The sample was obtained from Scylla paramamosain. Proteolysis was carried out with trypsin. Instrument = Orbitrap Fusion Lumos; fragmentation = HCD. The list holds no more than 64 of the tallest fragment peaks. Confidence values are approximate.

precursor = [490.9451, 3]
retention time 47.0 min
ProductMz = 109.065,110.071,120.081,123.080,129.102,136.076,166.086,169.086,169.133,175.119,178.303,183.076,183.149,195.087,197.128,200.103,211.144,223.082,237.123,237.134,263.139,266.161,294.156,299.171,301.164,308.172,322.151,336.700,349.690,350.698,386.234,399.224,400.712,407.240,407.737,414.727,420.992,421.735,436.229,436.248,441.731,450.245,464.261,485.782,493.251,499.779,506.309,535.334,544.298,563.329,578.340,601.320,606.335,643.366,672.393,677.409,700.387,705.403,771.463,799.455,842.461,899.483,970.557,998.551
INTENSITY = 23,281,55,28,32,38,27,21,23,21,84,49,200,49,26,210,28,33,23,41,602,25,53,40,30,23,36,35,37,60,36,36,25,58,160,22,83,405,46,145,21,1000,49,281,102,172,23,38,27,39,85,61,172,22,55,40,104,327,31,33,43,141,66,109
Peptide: AQVHGIVHGVPLPF, 99%
Mods: none | Calculated mass: 1469.8143 Da | Matched intensity: 71% | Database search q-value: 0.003 | Organism: Scylla paramamosain | Measured neutral mass: 1469.813 Da | Peptide ends: one end was not made by the enzyme | Stretches of unproven order: A1-Q2, P11-L12
Fragment assignments: 166.086 y1 | 263.139 y2 | 200.103 b2 | 299.171 b3 | 436.229 b4 | 493.251 b5 | 606.335 b6 | 705.403 b7 | 842.461 b8 | 421.735 b8++ | 899.483 b9 | 450.245 b9++ | 998.551 b10 | 499.779 b10++ | 183.076 b2-NH3 | 441.731 b9-NH3++ | 578.340 a6 | 677.409 a7 | 970.557 a10 | 169.133 int. VP-CO | 183.149 int. PL-CO | 195.087 int. HG | 197.128 int. VP | 211.144 int. PL | 237.134 int. VH | 294.156 int. VHG | 308.172 int. HGI | 407.240 int. VHGI | 110.071 imm(H) | 120.081 imm(F)